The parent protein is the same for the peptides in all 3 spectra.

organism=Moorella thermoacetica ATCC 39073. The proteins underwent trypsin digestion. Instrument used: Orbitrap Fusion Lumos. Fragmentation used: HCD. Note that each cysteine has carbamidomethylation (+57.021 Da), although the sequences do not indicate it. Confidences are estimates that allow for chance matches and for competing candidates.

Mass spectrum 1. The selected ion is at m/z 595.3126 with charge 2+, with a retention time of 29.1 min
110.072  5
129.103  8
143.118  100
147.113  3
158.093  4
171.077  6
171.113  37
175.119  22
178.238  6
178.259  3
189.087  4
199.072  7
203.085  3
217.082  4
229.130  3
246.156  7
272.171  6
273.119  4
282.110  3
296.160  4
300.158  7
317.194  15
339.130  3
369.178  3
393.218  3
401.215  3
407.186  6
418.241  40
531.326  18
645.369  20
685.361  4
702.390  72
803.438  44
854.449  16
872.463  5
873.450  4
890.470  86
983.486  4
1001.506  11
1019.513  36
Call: GLESTGNITAAR
Certainty: confident
Marked peaks:
110.072  5 <unassigned>
129.103  8 <unassigned>
143.118  100 <a2>
147.113  3 <unassigned>
158.093  4 <y1-NH3>
171.077  6 <int. ST-H2O>
171.113  37 <b2>
175.119  22 <y1>
178.238  6 <unassigned>
178.259  3 <unassigned>
189.087  4 <int. ST>
199.072  7 <int. ES-H2O>
203.085  3 <unassigned>
217.082  4 <int. ES>
229.130  3 <y2-NH3>
246.156  7 <y2>
272.171  6 <unassigned>
273.119  4 <int. TGN>
282.110  3 <unassigned>
296.160  4 <unassigned>
300.158  7 <b3>
317.194  15 <y3>
339.130  3 <unassigned>
369.178  3 <b4-H2O>
393.218  3 <y8-H2O(2+)>
401.215  3 <y4-NH3>
407.186  6 <unassigned>
418.241  40 <y4>
531.326  18 <y5>
645.369  20 <y6>
685.361  4 <y7-NH3>
702.390  72 <y7>
803.438  44 <y8>
854.449  16 <unassigned>
872.463  5 <y9-H2O>
873.450  4 <y9-NH3>
890.470  86 <y9>
983.486  4 <unassigned>
1001.506  11 <y10-H2O>
1019.513  36 <y10>

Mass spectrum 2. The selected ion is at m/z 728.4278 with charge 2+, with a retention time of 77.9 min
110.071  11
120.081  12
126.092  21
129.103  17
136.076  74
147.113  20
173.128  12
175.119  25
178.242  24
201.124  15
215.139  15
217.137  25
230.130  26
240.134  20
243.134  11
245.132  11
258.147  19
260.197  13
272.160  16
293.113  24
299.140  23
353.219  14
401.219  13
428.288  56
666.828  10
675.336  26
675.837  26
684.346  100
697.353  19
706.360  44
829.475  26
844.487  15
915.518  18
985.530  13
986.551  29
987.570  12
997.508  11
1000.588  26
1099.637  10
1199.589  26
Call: GVTLVAASTLDPALK
Certainty: confident
Marked peaks:
110.071  11 <unassigned>
120.081  12 <unassigned>
126.092  21 <unassigned>
129.103  17 <a2>
136.076  74 <unassigned>
147.113  20 <y1>
173.128  12 <unassigned>
175.119  25 <unassigned>
178.242  24 <unassigned>
201.124  15 <unassigned>
215.139  15 <unassigned>
217.137  25 <unassigned>
230.130  26 <unassigned>
240.134  20 <b3-H2O>
243.134  11 <unassigned>
245.132  11 <unassigned>
258.147  19 <b3>
260.197  13 <y2>
272.160  16 <unassigned>
293.113  24 <unassigned>
299.140  23 <unassigned>
353.219  14 <b4-H2O>
401.219  13 <unassigned>
428.288  56 <y4>
666.828  10 <unassigned>
675.336  26 <unassigned>
675.837  26 <unassigned>
684.346  100 <unassigned>
697.353  19 <unassigned>
706.360  44 <unassigned>
829.475  26 <unassigned>
844.487  15 <y8>
915.518  18 <y9>
985.530  13 <unassigned>
986.551  29 <y10>
987.570  12 <unassigned>
997.508  11 <unassigned>
1000.588  26 <unassigned>
1099.637  10 <unassigned>
1199.589  26 <unassigned>

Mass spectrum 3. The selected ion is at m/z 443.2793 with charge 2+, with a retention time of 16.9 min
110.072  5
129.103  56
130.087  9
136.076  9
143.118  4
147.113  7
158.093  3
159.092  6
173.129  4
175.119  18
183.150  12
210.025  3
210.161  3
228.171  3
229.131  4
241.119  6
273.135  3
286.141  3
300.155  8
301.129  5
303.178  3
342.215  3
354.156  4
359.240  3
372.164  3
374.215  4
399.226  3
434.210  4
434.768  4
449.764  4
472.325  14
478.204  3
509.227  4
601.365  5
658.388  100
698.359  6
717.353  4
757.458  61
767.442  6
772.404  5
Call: KVGELIAR
Certainty: confident
Marked peaks:
110.072  5 <unassigned>
129.103  56 <unassigned>
130.087  9 <unassigned>
136.076  9 <unassigned>
143.118  4 <unassigned>
147.113  7 <unassigned>
158.093  3 <y1-NH3>
159.092  6 <unassigned>
173.129  4 <unassigned>
175.119  18 <y1>
183.150  12 <unassigned>
210.025  3 <unassigned>
210.161  3 <b2-H2O>
228.171  3 <b2>
229.131  4 <y2-NH3>
241.119  6 <unassigned>
273.135  3 <unassigned>
286.141  3 <int. VGE>
300.155  8 <int. GEL>
301.129  5 <unassigned>
303.178  3 <unassigned>
342.215  3 <y3-NH3>
354.156  4 <unassigned>
359.240  3 <y3>
372.164  3 <unassigned>
374.215  4 <unassigned>
399.226  3 <int. VGEL>
434.210  4 <unassigned>
434.768  4 <parent-NH3(2+)>
449.764  4 <unassigned>
472.325  14 <y4>
478.204  3 <unassigned>
509.227  4 <unassigned>
601.365  5 <y5>
658.388  100 <y6>
698.359  6 <unassigned>
717.353  4 <unassigned>
757.458  61 <y7>
767.442  6 <unassigned>
772.404  5 <unassigned>

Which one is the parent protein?
Large ribosomal subunit protein uL18 (rplR, Q2RFR3).

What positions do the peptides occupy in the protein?
GVTLVAASTLDPALK (50-64), GLESTGNITAAR (65-76), KVGELIAR (77-84).

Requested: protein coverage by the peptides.
35 of its 121 residues (29%).